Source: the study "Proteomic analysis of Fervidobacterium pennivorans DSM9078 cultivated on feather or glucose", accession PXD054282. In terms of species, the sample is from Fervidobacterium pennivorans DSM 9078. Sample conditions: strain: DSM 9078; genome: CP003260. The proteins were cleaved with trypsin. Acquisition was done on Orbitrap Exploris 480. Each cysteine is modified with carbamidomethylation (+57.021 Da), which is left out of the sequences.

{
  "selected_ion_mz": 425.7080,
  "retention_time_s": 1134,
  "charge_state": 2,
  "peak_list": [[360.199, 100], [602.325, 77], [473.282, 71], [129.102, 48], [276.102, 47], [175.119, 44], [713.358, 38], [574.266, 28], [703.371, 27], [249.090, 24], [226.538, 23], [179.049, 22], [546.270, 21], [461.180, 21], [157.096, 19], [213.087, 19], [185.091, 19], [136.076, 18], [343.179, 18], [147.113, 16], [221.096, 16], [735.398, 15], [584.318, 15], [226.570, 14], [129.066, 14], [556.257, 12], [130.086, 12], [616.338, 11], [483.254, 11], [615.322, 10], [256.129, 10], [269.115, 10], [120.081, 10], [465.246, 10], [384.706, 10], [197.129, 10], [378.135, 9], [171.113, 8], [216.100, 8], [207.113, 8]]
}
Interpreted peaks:
y1 +R: 175.12
y3 +GQ: 360.20
y4 +I: 473.28
y5 +E: 602.33
y6 +T: 703.37
b2 +M(ox)T: 249.09
b3 +E: 378.14
y5-H2O: 584.32
b2-CH4SO: 185.09
a2: 221.10
int IG: 171.11
Interpretation: M(ox)TEIGQR
How sure: 0.99
Next best: none
Mods: oxidation on M1; Molecular formula: C33H59N11O13S; Monoisotopic mass: 849.4015 Da; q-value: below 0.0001; Protein match: ABC-type Fe3+-hydroxamate transport system, periplasmic component (Ferpe_0795, H9UBL8); Location: 161-167; Species: Fervidobacterium pennivorans; Neutral mass: 849.401 Da; Order not shown by the fragments: G5-Q6